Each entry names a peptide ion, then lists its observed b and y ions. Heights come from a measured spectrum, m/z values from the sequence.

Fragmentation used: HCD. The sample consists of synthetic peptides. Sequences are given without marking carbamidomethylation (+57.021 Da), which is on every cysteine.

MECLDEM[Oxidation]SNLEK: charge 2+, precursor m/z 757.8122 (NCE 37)
147.113 | 806 <y1>
261.090 | 1000 <b2>
276.155 | 309 <y2>
389.239 | 276 <y3>
421.121 | 909 <b3>
503.282 | 349 <y4>
590.314 | 579 <y5>
737.350 | 311 <y6>
866.392 | 257 <y7>
981.419 | 591 <y8>

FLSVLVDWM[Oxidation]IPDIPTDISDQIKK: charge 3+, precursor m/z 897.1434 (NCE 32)
147.113 | 34 <y1>
261.160 | 443 <b2>
275.208 | 79 <y2>
348.192 | 249 <b3>
388.292 | 40 <y3>
416.250 | 12 <y7++>
447.260 | 75 <b4>
516.350 | 129 <y4>
524.288 | 23 <y9++>
560.344 | 79 <b5>
572.814 | 305 <y10++>
631.377 | 46 <y5>
659.413 | 33 <b6>
718.409 | 169 <y6>
735.396 | 182 <y13++>
791.938 | 56 <y14++>
831.493 | 187 <y7>
865.456 | 29 <y15++>
946.520 | 77 <y8>
958.495 | 55 <y16++>
1016.009 | 52 <y17++>
1047.568 | 103 <y9>
1065.543 | 23 <y18++>
1107.554 | 56 <b9>
1122.085 | 41 <y19++>
1144.621 | 895 <y10>
1215.135 | 35 <y21++>
1220.638 | 18 <b10>
1257.705 | 150 <y11>
1372.732 | 61 <y12>
1469.785 | 1000 <y13>
1582.869 | 88 <y14>
1729.904 | 33 <y15>

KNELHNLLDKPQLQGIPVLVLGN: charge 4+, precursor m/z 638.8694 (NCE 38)
133.061 | 943 <y1>
190.082 | 257 <y2>
243.140 | 107 <b4++>
303.166 | 177 <y3>
372.188 | 63 <b3>
425.233 | 59 <b7++>
481.775 | 83 <b8++>
485.272 | 83 <b4>
539.288 | 75 <b9++>
576.985 | 267 <b15+++>
603.336 | 76 <b10++>
614.679 | 157 <b16+++>
622.331 | 180 <b5>
772.433 | 111 <b13++>
836.462 | 101 <b14++>
849.458 | 187 <b7>
864.973 | 582 <b15++>
921.515 | 1000 <b16++>
962.542 | 202 <b8>
1019.576 | 419 <b18++>
1077.569 | 169 <b9>

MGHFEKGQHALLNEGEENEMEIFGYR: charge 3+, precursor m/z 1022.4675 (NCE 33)
175.119 | 209 <y1>
326.128 | 1000 <b3>
338.182 | 51 <y2>
394.181 | 59 <b7++>
395.204 | 333 <y3>
473.197 | 309 <b4>
526.740 | 232 <b9++>
542.272 | 499 <y4>
562.259 | 882 <b10++>
602.239 | 339 <b5>
618.801 | 687 <b11++>
655.356 | 435 <y5>
675.343 | 332 <b12++>
730.334 | 81 <b6>
732.364 | 212 <b13++>
784.399 | 312 <y6>
796.886 | 156 <b14++>
825.396 | 77 <b15++>
889.918 | 46 <b16++>
915.439 | 576 <y7>
954.439 | 142 <b17++>
1011.460 | 49 <b18++>
1044.482 | 271 <y8>
1052.473 | 114 <b9>
1075.982 | 84 <b19++>
1075.994 | 84 <y18++>
1123.510 | 150 <b10>
1141.502 | 65 <b20++>
1158.525 | 427 <y9>
1232.582 | 66 <y21++>
1236.594 | 124 <b11>
1287.567 | 348 <y10>
1349.678 | 105 <b12>
1370.637 | 88 <y23++>
1416.610 | 163 <y11>
1473.631 | 662 <y12>
1602.674 | 288 <y13>
1716.717 | 402 <y14>
1829.801 | 136 <y15>

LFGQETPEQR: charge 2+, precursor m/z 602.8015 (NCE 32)
175.119 | 68 <y1>
261.160 | 245 <b2>
303.178 | 175 <y2>
315.664 | 8 <y5++>
318.181 | 58 <b3>
432.220 | 24 <y3>
444.215 | 13 <y7++>
472.725 | 9 <y8++>
529.273 | 554 <y4>
546.259 | 27 <y9++>
575.282 | 11 <b5>
630.321 | 403 <y5>
676.330 | 6 <b6>
759.363 | 439 <y6>
887.422 | 99 <y7>
902.425 | 3 <b8>
944.443 | 1000 <y8>
1091.512 | 103 <y9>